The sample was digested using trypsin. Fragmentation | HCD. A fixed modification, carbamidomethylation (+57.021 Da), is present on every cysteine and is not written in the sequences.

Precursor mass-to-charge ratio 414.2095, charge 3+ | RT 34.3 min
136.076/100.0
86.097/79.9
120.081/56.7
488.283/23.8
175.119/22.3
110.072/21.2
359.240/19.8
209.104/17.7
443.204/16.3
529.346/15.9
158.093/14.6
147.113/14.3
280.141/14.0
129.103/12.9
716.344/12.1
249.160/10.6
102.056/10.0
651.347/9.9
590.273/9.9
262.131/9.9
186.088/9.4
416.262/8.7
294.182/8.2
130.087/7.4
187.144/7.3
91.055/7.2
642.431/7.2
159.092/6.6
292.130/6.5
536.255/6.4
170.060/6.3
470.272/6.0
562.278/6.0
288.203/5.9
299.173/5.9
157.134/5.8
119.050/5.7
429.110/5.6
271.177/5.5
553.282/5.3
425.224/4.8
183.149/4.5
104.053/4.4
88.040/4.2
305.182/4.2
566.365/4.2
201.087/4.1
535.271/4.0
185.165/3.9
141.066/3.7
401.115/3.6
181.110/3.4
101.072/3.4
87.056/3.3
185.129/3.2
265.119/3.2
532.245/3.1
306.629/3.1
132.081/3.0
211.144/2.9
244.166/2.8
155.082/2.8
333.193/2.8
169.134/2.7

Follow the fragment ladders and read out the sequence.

Given a precursor m/z of 414.2095 and a charge of 3+, the neutral mass equals 1239.607 Da.

y-ion series, C-terminus onward, starting at 19.018 (water plus a proton):
y1 175.119: +156.101 = R
y2 288.203: +113.084 = L/I
y3 359.240: +71.037 = A
y4 488.283: +129.043 = E
y5 651.347: +163.064 = Y
Last y ion to whole peptide (MH+): 589.27 = an unread stretch

We read the b series from the N-terminus, starting from a proton (1.007):
b2 209.104: +208.097 = a gap that fits A + H (order open)
b3 280.141: +71.037 = A
b4 443.204: +163.063 = Y
b5 590.273: +147.069 = F

Together the steps give {208.097}AYFYEALR, with each open stretch written as its mass. Each L may be isoleucine.

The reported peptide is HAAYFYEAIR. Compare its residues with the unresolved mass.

208.097 = HA (calculated 208.096)
The peptide's calculated mass is 1239.604 Da.

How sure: very strong, 99%
Explained peaks: 175.119 [y1+]; 288.203 [y2+]; 359.240 [y3+]; 488.283 [y4+]; 651.347 [y5+]; 209.104 [b2+]; 280.141 [b3+]; 443.204 [b4+]; 590.273 [b5+]; 158.093 [y1-NH3+]; 271.177 [y2-NH3+]; 470.272 [y4-H2O+]; 262.131 [b3-H2O+]; 181.110 [a2+]; 562.278 [a5+]; 157.134 [internal AI-CO]; 185.129 [internal AI]; 201.087 [internal EA]; 86.097 [imm L/I]; 102.056 [imm E]; 110.072 [imm H]; 120.081 [imm F]; 136.076 [imm Y]